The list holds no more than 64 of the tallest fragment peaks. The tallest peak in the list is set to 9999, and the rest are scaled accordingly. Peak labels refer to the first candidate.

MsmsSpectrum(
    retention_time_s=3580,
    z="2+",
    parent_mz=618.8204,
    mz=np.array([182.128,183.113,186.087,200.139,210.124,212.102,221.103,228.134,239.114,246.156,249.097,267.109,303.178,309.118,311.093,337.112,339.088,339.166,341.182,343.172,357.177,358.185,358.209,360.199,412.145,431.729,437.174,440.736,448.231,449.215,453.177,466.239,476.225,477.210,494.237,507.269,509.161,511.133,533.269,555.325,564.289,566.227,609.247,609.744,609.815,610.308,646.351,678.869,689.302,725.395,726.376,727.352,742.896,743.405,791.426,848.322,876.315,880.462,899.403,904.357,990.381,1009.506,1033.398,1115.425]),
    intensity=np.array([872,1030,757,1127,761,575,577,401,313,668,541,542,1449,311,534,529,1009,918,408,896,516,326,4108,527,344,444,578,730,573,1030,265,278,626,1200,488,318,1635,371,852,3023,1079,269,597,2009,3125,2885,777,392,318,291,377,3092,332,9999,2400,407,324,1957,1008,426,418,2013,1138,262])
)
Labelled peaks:
| m/z | ion |
|---|---|
| 303.178 | y2 +QR |
| 533.269 | y4 +TE |
| 646.351 | y5 +I |
| 743.405 | y6 +P |
| 880.462 | y7 +H |
| 440.736 | y7^2 |
| 1009.506 | y8 +E |
| 228.134 | b2 +QV |
| 357.177 | b3 +E |
| 494.237 | b4 +H |
| 725.395 | y6-H2O |
| 726.376 | y6-NH3 |
| 431.729 | y7-H2O^2 |
| 210.124 | b2-H2O |
| 339.166 | b3-H2O |
| 476.225 | b4-H2O |
| 477.210 | b4-NH3 |
| 200.139 | a2 |
| 466.239 | a4 |
| 609.815 | parent-H2O^2 |
| 610.308 | parent-NH3^2 |
| 239.114 | internal EH-CO |
| 249.097 | internal EH-H2O |
| 267.109 | internal EH |
Possible identities:
- QVEHPITEQR	near certain
Formula: C52H85N17O18
Calculated mass: 1235.6258 Da
Backbone bonds with an ion: 6 of 9
Taxon: Chlorobaculum tepidum
Neutral mass: 1235.626 Da
Residues the ladder does not order: Q1-V2, T7-E8, Q9-R10

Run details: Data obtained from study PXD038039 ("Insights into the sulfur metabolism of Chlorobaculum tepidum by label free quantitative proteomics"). Sample species: Chlorobaculum tepidum TLS. Experimental condition: material: whole cell lysate; time: 40 hours post incubation. For digestion, trypsin was used. Fragmentation type: HCD.